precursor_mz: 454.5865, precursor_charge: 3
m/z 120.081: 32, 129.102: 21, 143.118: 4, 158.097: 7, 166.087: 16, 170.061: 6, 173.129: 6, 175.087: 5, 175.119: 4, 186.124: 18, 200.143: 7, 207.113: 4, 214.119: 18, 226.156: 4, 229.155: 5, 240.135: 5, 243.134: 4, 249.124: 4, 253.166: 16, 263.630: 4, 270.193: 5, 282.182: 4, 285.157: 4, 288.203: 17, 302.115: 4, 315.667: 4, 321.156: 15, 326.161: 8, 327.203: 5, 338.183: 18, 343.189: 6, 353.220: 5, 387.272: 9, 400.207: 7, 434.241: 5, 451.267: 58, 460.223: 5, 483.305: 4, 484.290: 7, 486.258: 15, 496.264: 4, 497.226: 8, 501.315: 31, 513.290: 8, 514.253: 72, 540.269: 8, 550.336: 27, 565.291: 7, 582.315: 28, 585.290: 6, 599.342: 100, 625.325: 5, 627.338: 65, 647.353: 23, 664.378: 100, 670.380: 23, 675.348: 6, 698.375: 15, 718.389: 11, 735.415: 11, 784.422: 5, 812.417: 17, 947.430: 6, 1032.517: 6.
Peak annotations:
m/z 338.18: y2
m/z 451.27: y3
m/z 550.34: y4
m/z 664.38: y5
m/z 735.42: y6
m/z 343.19: b2
m/z 400.21: b3
m/z 514.25: b4
m/z 627.34: b5
m/z 698.38: b6
m/z 812.42: b7
m/z 321.16: y2-17
m/z 434.24: y3-17
m/z 647.35: y5-17
m/z 718.39: y6-17
m/z 326.16: b2-17
m/z 497.23: b4-17
m/z 486.26: a4
m/z 599.34: a5
m/z 670.38: a6
m/z 784.42: a7
m/z 186.12: internal-NV-28
m/z 214.12: internal-NV
m/z 270.19: internal-IR
m/z 285.16: internal-GNL
m/z 327.20: internal-NVI
m/z 483.31: internal-NVIR
Possible peptides:
  WRGNLANVIRY | 0.70
  WRGNLANVLRY | 0.30
Neutral mass: 1360.738 Da

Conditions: The material is from Caenorhabditis elegans. Protein cleavage by chymotrypsin.